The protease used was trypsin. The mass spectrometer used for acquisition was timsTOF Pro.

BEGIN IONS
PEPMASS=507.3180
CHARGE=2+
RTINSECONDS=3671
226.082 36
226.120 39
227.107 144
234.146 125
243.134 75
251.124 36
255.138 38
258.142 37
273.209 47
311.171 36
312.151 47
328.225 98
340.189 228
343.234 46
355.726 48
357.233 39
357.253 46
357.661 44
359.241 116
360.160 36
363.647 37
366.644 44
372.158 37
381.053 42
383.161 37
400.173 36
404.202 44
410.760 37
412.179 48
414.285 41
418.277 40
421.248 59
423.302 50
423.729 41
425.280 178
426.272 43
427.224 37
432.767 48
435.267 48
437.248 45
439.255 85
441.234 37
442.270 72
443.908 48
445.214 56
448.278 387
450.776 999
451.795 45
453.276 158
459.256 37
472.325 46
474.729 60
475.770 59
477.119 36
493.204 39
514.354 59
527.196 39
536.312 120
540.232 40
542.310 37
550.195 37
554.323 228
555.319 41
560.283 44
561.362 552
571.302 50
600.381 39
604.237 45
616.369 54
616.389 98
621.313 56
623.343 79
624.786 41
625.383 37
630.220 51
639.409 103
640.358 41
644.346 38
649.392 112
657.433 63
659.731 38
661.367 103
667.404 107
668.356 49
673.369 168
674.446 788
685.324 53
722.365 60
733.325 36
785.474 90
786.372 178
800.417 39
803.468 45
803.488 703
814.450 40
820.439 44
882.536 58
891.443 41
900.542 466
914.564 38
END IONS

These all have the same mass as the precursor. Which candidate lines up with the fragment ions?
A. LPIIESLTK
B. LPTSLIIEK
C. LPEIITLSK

Option C. Matched ions (b and y): 4 for A, 4 for B and 10 for C.

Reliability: very strong
Annotated peaks: y2 at 234.146, internal EI at 243.134, internal IIT at 328.225, b3 at 340.189, a4 at 425.280, y4 at 448.278, y8++ at 450.776, b4 at 453.276, internal PEIIT at 554.323, y5 at 561.362, a6 at 639.409, b6-H2O at 649.392, b6 at 667.404, y6 at 674.446, y7-H2O at 785.474, y7 at 803.488, y8-H2O at 882.536, y8 at 900.542